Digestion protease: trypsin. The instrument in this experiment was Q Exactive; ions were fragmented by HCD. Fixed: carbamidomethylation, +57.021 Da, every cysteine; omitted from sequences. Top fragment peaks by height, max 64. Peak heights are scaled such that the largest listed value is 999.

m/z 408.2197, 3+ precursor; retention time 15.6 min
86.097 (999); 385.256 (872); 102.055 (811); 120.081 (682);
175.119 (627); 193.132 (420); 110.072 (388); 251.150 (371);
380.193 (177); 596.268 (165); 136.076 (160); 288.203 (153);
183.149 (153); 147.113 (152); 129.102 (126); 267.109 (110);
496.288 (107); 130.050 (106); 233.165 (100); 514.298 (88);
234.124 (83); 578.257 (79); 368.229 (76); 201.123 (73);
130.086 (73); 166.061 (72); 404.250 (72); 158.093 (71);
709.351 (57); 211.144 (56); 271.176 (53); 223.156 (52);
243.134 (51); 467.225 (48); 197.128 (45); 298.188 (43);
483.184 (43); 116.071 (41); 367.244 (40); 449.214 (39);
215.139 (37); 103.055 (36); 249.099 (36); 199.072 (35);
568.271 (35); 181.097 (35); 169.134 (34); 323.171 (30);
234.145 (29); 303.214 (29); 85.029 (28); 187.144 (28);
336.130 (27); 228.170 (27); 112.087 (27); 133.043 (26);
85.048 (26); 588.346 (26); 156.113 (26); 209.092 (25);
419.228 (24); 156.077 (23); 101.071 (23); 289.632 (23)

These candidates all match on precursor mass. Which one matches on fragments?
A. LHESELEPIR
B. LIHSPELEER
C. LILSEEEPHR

A
Matched b and y ions by option: 10 for A, 1 for B and 1 for C.

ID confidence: 0.99
Assigned peaks: 86.097: L/I immonium, 102.055: E immonium, 110.072: H immonium, 112.087: R-NH3 immonium, 158.093: y1-NH3, 175.119: y1, 183.149: PI-CO internal, 193.132: y3++, 211.144: PI internal, 215.139: EL-CO internal, 223.156: a2, 243.134: EL internal, 249.099: HE-H2O internal, 251.150: b2, 267.109: HE internal, 271.176: y2-NH3, 288.203: y2, 289.632: b5-H2O++, 367.244: y3-H2O, 368.229: y3-NH3, 380.193: b3, 385.256: y3, 449.214: b4-H2O, 467.225: b4, 483.184: HESE internal, 496.288: y4-H2O, 514.298: y4, 568.271: a5, 578.257: b5-H2O, 596.268: b5, 709.351: b6